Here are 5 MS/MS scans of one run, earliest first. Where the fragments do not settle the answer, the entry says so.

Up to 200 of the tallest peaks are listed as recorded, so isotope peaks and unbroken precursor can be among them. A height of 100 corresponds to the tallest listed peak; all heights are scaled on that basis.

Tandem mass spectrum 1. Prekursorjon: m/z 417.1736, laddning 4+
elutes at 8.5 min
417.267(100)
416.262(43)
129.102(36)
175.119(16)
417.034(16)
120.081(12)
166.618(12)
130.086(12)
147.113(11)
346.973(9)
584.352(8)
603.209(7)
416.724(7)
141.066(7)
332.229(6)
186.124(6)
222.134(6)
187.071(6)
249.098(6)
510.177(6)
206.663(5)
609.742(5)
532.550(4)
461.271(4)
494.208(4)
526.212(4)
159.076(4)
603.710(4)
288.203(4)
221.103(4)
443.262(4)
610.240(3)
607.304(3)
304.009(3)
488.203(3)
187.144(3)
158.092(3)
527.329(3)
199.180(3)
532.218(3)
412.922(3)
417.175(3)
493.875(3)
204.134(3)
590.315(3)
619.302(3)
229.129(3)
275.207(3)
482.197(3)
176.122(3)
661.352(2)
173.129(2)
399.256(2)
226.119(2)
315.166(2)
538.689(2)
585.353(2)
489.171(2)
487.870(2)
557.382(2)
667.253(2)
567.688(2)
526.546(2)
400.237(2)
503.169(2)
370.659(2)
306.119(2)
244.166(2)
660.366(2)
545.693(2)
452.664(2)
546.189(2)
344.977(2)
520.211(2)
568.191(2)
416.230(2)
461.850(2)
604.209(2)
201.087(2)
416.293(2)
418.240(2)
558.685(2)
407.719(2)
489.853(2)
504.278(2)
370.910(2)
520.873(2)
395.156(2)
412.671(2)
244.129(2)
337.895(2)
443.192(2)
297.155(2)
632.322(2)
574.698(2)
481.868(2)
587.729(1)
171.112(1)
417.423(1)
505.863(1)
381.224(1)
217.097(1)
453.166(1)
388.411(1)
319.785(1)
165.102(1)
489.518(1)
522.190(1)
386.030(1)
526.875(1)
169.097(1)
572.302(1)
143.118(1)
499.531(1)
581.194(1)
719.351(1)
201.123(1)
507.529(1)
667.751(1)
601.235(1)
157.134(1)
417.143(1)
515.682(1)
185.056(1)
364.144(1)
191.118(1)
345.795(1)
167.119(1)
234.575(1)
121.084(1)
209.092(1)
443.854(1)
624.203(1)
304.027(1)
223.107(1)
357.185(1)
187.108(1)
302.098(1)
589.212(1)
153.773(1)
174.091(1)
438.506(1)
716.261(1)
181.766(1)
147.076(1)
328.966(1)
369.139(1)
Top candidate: ADDKETC(+57.02)FAEEGKK, carrying a calcium ion in place of two protons (+37.947 Da) at an undetermined site [90%]
Protein's organism: Homo sapiens | Observed mass: 1664.665 Da
Marked peaks: 129.102 (y1-H2O) | 120.081 (F immonium) | 166.618 (y3^2) | 130.086 (y1-NH3) | 147.113 (y1) | 603.209 (b10^2) | 332.229 (y3) | 222.134 (y4-H2O^2) | 187.071 (b2) | 532.550 (y13^3 isotope) | 461.271 (y4) | 494.208 (y12^3 isotope) | 159.076 (a2) | 603.710 (b10^2 isotope) | 443.262 (y4-H2O) | 532.218 (y13^3) | 412.922 (parent-NH3^4) | 417.175 (parent^4) | 493.875 (y12^3) | 590.315 (y5) | 275.207 (y2) | 661.352 (y6) | 315.166 (int EGK) | 538.689 (b9^2) | 503.169 (b8^2) | 370.659 (y12^4) | 604.209 (b10^2 2nd isotope) | 370.910 (y12^4 isotope) | 412.671 (parent-H2O^4) | 297.155 (int EGK-H2O) | 417.423 (parent^4 isotope) | 572.302 (y5-H2O) | 167.119 (y3^2 isotope) | 234.575 (b4^2) | 121.084 (F immonium isotope)

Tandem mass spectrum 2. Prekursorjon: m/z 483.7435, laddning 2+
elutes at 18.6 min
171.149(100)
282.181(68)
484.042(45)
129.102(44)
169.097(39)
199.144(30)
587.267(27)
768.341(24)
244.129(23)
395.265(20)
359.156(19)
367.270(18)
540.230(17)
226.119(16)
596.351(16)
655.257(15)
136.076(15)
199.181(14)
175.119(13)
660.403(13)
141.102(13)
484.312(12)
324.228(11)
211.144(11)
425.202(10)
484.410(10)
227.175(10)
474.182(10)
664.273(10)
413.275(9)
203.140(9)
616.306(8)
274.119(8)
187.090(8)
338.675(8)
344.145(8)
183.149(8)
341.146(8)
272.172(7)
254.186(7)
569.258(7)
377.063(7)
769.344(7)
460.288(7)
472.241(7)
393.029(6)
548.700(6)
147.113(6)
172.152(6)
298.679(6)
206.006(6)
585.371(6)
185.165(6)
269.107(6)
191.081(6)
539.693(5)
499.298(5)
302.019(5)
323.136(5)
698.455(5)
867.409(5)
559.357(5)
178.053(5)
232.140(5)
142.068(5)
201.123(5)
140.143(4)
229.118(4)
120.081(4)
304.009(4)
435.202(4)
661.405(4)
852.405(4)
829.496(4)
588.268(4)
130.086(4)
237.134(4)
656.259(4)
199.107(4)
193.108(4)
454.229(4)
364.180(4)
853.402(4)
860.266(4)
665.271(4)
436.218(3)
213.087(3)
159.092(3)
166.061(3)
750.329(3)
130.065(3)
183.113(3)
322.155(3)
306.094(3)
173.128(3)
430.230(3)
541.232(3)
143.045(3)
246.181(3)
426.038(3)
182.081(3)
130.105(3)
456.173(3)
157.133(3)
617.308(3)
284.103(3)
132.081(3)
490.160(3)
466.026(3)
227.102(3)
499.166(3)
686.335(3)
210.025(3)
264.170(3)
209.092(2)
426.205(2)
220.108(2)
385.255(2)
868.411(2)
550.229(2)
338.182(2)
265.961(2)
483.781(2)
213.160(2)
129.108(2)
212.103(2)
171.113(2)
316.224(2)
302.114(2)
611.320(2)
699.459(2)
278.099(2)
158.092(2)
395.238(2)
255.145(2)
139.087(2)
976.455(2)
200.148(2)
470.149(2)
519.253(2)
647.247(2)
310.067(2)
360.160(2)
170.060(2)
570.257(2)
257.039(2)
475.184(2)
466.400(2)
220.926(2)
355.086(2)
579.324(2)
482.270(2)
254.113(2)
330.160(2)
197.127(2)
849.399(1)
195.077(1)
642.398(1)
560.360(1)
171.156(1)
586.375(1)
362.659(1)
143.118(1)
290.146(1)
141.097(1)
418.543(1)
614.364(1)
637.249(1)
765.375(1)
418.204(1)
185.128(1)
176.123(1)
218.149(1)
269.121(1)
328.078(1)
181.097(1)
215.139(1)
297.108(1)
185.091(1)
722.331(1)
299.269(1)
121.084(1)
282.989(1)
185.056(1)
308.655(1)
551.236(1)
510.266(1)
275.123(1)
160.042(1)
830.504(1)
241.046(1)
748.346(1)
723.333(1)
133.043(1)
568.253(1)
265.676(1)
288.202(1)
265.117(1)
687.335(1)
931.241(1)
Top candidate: VVLDDKDY [90%]
Error: +1.9 ppm | Backbone bonds with an ion: 7 of 7 | Protein's organism: Homo sapiens | Observed mass: 965.472 Da
Marked peaks: 171.149 (a2) | 199.144 (b2) | 768.341 (y6) | 359.156 (int DDK) | 540.230 (y4) | 655.257 (y5) | 136.076 (Y immonium) | 425.202 (y3) | 474.182 (int DDKD) | 344.145 (int LDD) | 769.344 (y6 isotope) | 472.241 (int LDDK) | 172.152 (a2 isotope) | 867.409 (y7) | 656.259 (y5 isotope) | 750.329 (y6-H2O) | 541.232 (y4 isotope) | 182.081 (y1) | 426.205 (y3 isotope) | 868.411 (y7 isotope) | 200.148 (b2 isotope) | 360.160 (int DDK isotope) | 475.184 (int DDKD isotope) | 849.399 (y7-H2O) | 637.249 (y5-H2O) | 297.108 (y2)

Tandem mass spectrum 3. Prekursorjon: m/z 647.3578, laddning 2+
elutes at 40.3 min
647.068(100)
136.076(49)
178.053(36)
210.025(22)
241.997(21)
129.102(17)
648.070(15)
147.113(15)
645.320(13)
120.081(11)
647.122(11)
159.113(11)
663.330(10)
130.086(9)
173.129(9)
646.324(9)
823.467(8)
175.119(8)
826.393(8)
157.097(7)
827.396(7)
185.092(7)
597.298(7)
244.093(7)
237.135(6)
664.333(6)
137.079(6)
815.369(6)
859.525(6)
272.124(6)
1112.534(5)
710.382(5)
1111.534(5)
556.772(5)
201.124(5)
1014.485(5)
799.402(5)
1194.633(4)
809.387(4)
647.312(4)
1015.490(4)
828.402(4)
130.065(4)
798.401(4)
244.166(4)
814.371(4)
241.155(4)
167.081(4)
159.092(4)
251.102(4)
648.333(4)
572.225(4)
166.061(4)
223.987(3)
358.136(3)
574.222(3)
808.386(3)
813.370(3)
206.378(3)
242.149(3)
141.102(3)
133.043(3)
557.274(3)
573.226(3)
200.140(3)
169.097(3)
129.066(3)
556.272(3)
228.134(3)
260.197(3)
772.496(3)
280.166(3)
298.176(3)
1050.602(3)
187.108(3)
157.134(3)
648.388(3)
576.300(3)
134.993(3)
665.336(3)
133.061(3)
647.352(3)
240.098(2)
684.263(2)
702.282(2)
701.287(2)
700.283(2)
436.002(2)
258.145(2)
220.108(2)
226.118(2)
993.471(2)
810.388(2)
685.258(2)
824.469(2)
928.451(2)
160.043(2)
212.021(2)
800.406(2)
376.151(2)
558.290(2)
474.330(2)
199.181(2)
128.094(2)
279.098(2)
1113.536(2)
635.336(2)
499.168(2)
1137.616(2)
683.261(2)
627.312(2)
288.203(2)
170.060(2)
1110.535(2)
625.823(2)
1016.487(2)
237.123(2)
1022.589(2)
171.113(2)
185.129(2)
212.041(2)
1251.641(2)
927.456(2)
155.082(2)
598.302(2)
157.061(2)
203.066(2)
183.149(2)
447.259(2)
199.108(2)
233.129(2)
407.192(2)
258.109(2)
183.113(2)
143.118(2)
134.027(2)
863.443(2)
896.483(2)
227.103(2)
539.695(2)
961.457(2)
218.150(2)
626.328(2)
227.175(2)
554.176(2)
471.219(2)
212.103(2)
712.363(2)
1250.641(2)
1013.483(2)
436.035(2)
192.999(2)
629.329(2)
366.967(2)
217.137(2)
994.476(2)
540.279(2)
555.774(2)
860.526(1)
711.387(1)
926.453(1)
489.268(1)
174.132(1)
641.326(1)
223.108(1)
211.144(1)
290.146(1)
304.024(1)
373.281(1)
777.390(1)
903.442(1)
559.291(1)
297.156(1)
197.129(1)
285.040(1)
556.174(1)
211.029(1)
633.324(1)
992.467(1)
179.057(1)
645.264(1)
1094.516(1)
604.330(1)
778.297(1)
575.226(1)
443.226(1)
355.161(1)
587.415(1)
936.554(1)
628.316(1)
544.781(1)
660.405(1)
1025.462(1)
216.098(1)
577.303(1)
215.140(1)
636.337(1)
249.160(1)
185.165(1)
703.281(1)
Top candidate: VGDYSGQITLLK [95%]
Error: +2.6 ppm | Backbone bonds with an ion: 10 of 11 | Protein's organism: Homo sapiens | Observed mass: 1292.701 Da
Marked peaks: 136.076 (Y immonium) | 129.102 (a2) | 147.113 (y1) | 130.086 (y1-NH3) | 157.097 (b2) | 137.079 (Y immonium isotope) | 859.525 (y8) | 272.124 (b3) | 1194.633 (y11) | 260.197 (y2) | 772.496 (y7) | 647.352 (parent^2) | 474.330 (y4) | 1137.616 (y10) | 1022.589 (y9) | 860.526 (y8 isotope) | 373.281 (y3) | 587.415 (y5)

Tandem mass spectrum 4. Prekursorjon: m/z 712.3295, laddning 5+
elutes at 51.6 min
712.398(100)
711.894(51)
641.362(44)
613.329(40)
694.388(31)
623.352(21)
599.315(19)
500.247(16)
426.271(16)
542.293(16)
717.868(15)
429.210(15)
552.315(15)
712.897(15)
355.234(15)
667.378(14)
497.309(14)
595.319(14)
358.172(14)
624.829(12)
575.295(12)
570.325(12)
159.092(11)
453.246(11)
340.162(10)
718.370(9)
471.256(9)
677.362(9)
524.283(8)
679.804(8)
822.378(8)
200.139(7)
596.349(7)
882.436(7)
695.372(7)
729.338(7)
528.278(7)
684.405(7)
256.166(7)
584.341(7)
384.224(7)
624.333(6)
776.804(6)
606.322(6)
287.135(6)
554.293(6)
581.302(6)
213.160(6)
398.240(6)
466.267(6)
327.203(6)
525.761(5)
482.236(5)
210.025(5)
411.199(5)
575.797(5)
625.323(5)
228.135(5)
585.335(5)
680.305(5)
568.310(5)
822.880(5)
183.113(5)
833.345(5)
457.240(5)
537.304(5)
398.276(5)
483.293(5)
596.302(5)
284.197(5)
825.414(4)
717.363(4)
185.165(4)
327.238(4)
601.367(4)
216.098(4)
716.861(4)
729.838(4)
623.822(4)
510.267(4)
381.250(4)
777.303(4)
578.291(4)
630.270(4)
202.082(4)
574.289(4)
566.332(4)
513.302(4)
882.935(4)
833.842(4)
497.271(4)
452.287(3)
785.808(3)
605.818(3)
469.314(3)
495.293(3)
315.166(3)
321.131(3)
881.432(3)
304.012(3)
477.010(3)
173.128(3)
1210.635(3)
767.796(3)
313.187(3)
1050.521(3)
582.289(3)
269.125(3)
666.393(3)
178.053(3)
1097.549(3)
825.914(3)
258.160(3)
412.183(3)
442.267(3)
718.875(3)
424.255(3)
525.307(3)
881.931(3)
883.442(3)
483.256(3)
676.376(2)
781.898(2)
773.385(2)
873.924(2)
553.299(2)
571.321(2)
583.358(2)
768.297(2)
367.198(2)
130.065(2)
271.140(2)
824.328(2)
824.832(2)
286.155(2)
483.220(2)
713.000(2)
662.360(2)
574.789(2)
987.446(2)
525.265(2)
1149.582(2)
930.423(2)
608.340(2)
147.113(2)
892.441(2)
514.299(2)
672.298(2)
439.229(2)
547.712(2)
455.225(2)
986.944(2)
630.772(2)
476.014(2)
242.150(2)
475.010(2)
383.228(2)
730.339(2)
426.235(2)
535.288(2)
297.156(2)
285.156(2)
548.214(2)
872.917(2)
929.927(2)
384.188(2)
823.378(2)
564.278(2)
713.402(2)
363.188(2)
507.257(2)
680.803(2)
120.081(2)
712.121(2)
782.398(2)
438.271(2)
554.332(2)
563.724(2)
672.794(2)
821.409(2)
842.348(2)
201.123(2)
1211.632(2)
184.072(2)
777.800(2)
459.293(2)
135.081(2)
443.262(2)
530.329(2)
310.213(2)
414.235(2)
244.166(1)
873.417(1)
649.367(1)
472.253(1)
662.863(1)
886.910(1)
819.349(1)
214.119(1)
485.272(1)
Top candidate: QLVNVAERTC(+57.02)C(+57.02)C(+57.02)LFC(+57.02)KC(+57.02)IGGDGTMGDPGPPGK with an M+3 precursor [50%]; something unlisted [50%]
Observed mass: 3556.611 Da (M+3 peak)
Marked peaks: 552.315 (y6) | 822.378 (y17^2) | 398.240 (y4) | 228.135 (y5^2) | 822.880 (y17^2 isotope) | 537.304 (b5-NH3) | 497.271 (b9-H2O^2) | 608.340 (b6-NH3) | 147.113 (y1) | 242.150 (b2) | 535.288 (y6-NH3) | 823.378 (y17^2 2nd isotope) | 120.081 (F immonium) | 554.332 (b5)

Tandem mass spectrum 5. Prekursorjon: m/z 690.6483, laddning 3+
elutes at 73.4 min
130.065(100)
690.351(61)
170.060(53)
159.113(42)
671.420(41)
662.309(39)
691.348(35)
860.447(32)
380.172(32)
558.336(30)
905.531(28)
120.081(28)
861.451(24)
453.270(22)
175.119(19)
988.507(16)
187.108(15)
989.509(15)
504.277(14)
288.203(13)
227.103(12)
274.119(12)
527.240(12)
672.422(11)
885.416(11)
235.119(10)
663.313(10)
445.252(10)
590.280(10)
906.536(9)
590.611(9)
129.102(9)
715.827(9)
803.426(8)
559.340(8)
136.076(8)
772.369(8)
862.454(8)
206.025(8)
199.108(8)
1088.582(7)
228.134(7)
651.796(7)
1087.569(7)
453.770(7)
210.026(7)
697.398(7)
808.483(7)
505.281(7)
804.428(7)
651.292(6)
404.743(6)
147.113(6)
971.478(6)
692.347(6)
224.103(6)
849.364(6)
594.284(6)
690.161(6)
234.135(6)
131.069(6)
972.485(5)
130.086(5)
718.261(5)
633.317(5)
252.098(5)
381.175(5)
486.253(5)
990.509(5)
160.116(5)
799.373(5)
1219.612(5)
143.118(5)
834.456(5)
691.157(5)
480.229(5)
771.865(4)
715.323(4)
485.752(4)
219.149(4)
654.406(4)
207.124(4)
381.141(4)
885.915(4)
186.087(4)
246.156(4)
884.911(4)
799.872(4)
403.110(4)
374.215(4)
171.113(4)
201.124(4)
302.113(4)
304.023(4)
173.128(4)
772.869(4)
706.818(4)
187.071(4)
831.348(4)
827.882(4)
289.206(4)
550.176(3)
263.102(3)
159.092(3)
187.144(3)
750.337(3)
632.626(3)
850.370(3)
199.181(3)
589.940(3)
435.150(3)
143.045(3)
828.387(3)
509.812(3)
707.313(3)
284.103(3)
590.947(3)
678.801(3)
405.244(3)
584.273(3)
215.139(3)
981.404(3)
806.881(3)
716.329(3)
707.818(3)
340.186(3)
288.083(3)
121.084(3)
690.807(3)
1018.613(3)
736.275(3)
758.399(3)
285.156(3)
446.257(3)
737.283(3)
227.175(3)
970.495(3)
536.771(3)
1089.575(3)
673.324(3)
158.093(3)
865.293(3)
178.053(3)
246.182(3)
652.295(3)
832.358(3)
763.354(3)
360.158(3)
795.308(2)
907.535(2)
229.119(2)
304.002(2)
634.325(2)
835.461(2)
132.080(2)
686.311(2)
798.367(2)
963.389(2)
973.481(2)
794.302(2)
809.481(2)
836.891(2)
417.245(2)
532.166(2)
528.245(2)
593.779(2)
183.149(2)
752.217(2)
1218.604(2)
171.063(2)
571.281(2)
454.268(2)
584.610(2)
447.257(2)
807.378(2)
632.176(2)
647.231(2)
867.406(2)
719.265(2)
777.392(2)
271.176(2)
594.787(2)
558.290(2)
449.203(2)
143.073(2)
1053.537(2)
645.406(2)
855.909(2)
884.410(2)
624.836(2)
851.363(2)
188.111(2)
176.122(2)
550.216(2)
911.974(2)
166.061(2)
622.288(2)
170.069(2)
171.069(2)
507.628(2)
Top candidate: DWPELQDDIPHILAQAR + an iron(III) ion in place of three protons (+52.911 Da) (site open) [90%]
Protein's organism: Homo sapiens | Observed mass: 2068.923 Da
Marked peaks: 671.420 (y6) | 558.336 (y5) | 905.531 (y8) | 453.270 (y8^2) | 175.119 (y1) | 274.119 (a2) | 672.422 (y6 isotope) | 445.252 (y4) | 590.280 (y15^3) | 906.536 (y8 isotope) | 590.611 (y15^3 isotope) | 559.340 (y5 isotope) | 772.369 (y13^2 isotope) | 651.796 (y11^2 isotope) | 453.770 (y8^2 isotope) | 808.483 (y7) | 651.292 (y11^2) | 404.743 (y7^2) | 771.865 (y13^2) | 715.323 (y12^2) | 246.156 (y2) | 884.911 (y15^2) | 374.215 (y3) | 302.113 (b2) | 772.869 (y13^2 2nd isotope) | 159.092 (W immonium) | 509.812 (y9^2) | 284.103 (b2-H2O) | 590.947 (y15^3 2nd isotope) | 405.244 (y7^2 isotope) | 340.186 (int PEL) | 1018.613 (y9) | 446.257 (y4 isotope) | 158.093 (y1-NH3) | 652.295 (y11^2 2nd isotope) | 763.354 (y13-NH3^2) | 907.535 (y8 2nd isotope) | 809.481 (y7 isotope) | 593.779 (y10^2) | 454.268 (y8^2 2nd isotope) | 176.122 (y1 isotope)

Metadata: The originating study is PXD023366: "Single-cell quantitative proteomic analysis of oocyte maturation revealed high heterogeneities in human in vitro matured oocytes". The sample originates from Homo sapiens. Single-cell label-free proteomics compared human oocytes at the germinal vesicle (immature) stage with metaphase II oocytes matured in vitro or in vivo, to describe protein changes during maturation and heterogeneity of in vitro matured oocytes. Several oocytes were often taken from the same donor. Experimental condition: material: oocyte (single cell); time: germinal vesicle stage; treatment: none (immature). Protease used: trypsin. Mass spectrometer: Q Exactive HF. Fragmentation method: HCD.